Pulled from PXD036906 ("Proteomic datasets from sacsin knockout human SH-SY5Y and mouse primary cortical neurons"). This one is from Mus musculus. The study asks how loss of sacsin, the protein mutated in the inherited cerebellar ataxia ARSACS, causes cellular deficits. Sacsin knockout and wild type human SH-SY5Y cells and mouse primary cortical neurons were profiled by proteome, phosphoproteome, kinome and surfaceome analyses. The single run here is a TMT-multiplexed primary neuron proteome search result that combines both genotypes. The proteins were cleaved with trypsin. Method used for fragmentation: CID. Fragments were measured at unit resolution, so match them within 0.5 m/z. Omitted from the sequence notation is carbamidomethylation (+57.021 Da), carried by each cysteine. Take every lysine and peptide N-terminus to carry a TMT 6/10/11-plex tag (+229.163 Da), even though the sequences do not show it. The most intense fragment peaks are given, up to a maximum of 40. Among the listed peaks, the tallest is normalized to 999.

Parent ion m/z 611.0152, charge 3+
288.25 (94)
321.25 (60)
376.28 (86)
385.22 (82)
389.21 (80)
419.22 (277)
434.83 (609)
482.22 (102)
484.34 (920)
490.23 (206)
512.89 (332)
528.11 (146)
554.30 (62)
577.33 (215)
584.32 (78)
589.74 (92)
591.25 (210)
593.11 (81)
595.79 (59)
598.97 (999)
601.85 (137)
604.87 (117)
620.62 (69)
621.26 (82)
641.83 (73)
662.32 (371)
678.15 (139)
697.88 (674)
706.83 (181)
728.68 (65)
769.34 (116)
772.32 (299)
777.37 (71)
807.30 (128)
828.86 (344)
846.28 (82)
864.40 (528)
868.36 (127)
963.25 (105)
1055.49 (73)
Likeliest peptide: VQIAQVVGESTAMLR, 99%
Modified residues: only the fixed ones
Molecular formula: C76[13C]4H140N21[15N]O24S
Error: +0.1 ppm
Intensity explained: 73%
Bond coverage: 11 of 14
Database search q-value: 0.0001
Protein match: 7-methylguanosine phosphate-specific 5'-nucleotidase (Nt5c3b, Q3UFY7)
Precursor neutral mass: 1830.024 Da
Fragment ions:
288.25,y2
321.25,b4 2+
419.22,y3
434.83,b6 2+
482.22,y9 2+
484.34,b7 2+
490.23,y4
512.89,b8 2+
577.33,b9 2+
591.25,y5
595.79,y11 2+
621.26,b10 2+
662.32,b11-H2O 2+
678.15,y6
697.88,b12-H2O 2+
706.83,b12 2+
769.34,b5
772.32,b13 2+
807.30,y7
828.86,b14 2+
846.28,y8-H2O
864.40,y8
868.36,b6
963.25,y9